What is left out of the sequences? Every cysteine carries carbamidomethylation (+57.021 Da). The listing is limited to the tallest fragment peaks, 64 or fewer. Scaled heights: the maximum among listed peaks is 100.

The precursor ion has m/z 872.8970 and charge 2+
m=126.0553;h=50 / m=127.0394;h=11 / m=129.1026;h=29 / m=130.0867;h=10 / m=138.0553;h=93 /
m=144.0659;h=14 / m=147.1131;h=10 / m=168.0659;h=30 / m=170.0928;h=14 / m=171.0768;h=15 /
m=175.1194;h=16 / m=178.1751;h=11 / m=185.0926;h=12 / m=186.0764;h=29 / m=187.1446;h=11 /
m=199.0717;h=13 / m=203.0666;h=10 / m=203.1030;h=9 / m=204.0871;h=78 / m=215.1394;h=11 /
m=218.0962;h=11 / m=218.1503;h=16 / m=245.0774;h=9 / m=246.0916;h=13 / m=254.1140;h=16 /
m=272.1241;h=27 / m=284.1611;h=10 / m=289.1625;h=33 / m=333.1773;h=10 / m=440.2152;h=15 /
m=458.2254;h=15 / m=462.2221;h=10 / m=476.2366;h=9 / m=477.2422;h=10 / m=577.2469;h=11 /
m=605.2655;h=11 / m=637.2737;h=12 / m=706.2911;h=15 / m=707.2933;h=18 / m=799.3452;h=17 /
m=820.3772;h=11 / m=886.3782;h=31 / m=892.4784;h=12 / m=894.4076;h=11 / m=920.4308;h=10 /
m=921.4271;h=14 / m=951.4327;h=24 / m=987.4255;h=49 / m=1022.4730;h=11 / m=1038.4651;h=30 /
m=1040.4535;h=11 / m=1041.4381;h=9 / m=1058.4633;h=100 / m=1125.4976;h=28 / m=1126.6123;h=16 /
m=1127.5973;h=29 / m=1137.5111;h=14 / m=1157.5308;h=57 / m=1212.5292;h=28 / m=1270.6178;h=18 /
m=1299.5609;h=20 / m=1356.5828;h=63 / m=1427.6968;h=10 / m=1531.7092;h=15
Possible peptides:
#1 TTSVGSSSSGGSLCSASGR (99%)
Chemical formula: C65H113N23O31S
Intensity explained: 21%
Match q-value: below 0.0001
Source protein: Serine/threonine-protein kinase ULK2 (Ulk2, Q9QY01)
Position in protein: 749-767
Species: Mus musculus
Measured neutral mass: 1743.779 Da
Stretches of unproven order: S3-V4, G11-L13, S15-G18
Fragment assignments: [(175.1194, "y1"), (185.0926, "b2-H2O"), (203.1030, "b2"), (272.1241, "b3-H2O"), (477.2422, "y5"), (637.2737, "y6"), (894.4076, "y9"), (951.4327, "y10"), (1038.4651, "y11"), (1125.4976, "y12"), (1212.5292, "y13"), (1299.5609, "y14"), (1356.5828, "y15")]
Probable second peptide in the scan: ESSDSTNTTIEDEDAK (2+), giving y1 147.1131, y2 218.1503, y3 333.1773, y4 462.2221, y5 577.2469, y6 706.2911

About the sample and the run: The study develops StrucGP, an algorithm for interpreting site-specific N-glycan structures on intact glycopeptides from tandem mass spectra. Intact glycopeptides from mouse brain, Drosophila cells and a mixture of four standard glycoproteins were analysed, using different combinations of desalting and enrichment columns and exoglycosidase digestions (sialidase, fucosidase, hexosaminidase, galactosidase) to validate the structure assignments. Digested with trypsin. The peptide ions were fragmented by HCD; the mass spectrometer was Orbitrap Fusion Lumos.